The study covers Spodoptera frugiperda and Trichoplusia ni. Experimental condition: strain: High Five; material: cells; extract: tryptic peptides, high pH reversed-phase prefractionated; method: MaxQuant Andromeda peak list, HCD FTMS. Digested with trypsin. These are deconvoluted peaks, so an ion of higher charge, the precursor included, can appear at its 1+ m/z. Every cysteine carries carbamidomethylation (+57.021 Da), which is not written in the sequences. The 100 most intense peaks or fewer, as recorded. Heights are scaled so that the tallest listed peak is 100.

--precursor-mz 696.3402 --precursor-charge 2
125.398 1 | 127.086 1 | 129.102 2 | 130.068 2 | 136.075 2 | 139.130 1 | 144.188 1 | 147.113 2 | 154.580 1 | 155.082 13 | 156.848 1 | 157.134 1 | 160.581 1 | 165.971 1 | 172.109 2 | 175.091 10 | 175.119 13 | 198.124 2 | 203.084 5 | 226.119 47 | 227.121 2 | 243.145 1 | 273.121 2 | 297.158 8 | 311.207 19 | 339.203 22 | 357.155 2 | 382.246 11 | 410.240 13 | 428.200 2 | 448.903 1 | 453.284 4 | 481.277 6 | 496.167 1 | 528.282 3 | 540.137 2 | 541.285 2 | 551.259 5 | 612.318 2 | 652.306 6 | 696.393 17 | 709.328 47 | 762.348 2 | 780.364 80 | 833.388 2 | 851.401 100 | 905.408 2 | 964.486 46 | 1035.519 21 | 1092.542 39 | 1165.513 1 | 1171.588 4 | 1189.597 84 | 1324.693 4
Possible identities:
#1 MAPGALAAGTFNDR	confident, 99%
Modified residues: none; Calculated mass: 1390.6663 Da; Share of listed intensity explained: 87%; Cleavages seen: 10 of 13; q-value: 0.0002; Source protein: Sterol carrier protein 2 (LOC113497353, A0A7E5VWG5); Location: 112-125; Measured neutral mass: 1390.666 Da
Marked peaks:
mz,ion
127.086,int(PG-CO)
155.082,int(PG)
175.091,a2+
175.119,y1+
203.084,b2+
226.119,int(APG)
227.121,int(APG) isotope
273.121,y2-NH3+
297.158,int(APGA)
339.203,int(PGAL)
357.155,b4+
410.240,int(PGALA)
428.200,b5+
481.277,int(PGALAA)
541.285,b6+
551.259,y4+
612.318,b7+
652.306,y5+
709.328,y6+
762.348,y7-H2O+
780.364,y7+
833.388,y8-H2O+
851.401,y8+
964.486,y9+
1035.519,y10+
1092.542,y11+
1171.588,y12-H2O+
1189.597,y12+